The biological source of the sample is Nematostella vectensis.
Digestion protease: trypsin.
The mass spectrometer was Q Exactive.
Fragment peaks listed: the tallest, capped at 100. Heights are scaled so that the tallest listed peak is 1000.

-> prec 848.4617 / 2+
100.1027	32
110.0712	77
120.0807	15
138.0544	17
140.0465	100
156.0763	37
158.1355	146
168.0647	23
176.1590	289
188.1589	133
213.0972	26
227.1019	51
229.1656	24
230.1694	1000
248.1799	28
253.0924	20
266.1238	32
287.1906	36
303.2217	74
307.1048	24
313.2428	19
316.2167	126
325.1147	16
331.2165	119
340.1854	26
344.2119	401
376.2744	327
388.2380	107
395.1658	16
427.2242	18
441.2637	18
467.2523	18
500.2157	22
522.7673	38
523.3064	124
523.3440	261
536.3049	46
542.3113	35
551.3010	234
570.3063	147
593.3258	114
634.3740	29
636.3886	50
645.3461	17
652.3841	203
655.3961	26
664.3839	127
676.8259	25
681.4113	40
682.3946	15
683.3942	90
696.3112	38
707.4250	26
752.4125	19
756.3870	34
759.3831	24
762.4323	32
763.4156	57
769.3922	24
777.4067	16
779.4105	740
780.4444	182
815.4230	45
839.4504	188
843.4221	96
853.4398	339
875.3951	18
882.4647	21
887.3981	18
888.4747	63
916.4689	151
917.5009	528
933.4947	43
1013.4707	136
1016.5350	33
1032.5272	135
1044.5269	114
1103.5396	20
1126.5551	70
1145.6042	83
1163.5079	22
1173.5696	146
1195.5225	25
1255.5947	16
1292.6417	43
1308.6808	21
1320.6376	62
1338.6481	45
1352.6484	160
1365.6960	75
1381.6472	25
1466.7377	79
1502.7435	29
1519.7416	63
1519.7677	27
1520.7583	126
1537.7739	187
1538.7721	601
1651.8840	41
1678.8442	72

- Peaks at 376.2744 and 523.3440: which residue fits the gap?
  gap=147.0696; residue=phenylalanine (F); residue mass=147.0684

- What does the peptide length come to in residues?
  A total of 10 residues.

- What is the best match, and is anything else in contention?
  [+229.1629]-TGYLDHQEFK[+229.1629]
Confidence: confident
Alternative assignments: none

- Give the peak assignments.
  {"110.0712": "Imm-H", "120.0807": "Imm-F", "230.1694": "tag ion", "253.0924": "DH internal", "266.1238": "HQ internal", "303.2217": "a1+", "331.2165": "b1+", "376.2744": "y1+", "388.2380": "b2+", "395.1658": "HQE internal", "522.7673": "b7++", "523.3064": "a3+", "523.3440": "y2+", "551.3010": "b3+", "634.3740": "y3-H2O+", "636.3886": "a4+", "652.3841": "y3+", "664.3839": "b4+", "762.4323": "y4-H2O+", "763.4156": "y4-NH3+", "779.4105": "b5+", "780.4444": "y4+", "839.4504": "prec-H2O++", "888.4747": "a6+", "916.4689": "b6+", "917.5009": "y5+", "1016.5350": "a7+", "1032.5272": "y6+", "1044.5269": "b7+", "1145.6042": "y7+", "1173.5696": "b8+", "1292.6417": "a9+", "1308.6808": "y8+", "1320.6376": "b9+", "1365.6960": "y9+"}